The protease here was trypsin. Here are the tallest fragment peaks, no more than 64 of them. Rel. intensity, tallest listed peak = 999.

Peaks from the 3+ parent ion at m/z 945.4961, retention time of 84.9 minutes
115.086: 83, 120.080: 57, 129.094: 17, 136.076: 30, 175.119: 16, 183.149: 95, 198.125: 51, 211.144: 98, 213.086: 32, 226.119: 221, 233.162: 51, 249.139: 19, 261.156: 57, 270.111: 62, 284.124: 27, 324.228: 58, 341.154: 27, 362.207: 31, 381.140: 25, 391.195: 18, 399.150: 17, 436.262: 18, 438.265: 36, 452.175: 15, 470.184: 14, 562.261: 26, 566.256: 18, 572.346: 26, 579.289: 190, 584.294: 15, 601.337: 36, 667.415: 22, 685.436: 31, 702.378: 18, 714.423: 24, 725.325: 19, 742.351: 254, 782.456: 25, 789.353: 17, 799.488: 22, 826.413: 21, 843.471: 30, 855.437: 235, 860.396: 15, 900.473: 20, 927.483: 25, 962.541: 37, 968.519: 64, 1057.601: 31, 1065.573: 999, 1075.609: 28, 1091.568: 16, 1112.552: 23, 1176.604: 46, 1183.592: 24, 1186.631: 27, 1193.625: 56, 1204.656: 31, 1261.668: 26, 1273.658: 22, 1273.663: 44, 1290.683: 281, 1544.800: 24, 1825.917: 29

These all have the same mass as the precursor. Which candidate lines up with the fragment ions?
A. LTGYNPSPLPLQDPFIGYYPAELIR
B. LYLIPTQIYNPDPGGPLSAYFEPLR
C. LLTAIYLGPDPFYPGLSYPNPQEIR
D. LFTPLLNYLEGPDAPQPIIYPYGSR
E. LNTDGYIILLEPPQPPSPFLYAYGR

D - LFTPLLNYLEGPDAPQPIIYPYGSR. Match counts for b and y ions: 1 for A, 2 for B, 3 for C, 15 for D and 1 for E.

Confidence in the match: secure
Fragment assignments:
ion	m/z
imm(F)	120.080
imm(Y)	136.076
y1	175.119
internal-PL-CO	183.149
internal-PQ-CO	198.125
internal-PL	211.144
internal-PD	213.086
internal-PQ	226.119
a2	233.162
b2	261.156
internal-GPD	270.111
internal-EGP	284.124
internal-PLL	324.228
b3	362.207
internal-LNY	391.195
internal-EGPD	399.150
y5-NH3	562.261
b5	572.346
y5	579.289
internal-PLLNY	601.337
b6-H2O	667.415
internal-PLLNYL	714.423
y6-NH3	725.325
y6	742.351
y7	855.437
b8	962.541
y8	968.519
b9-H2O	1057.601
y9	1065.573
b9	1075.609
y10-NH3	1176.604
y10	1193.625
b10	1204.656
y11-NH3	1273.658
y11	1290.683
b14	1544.800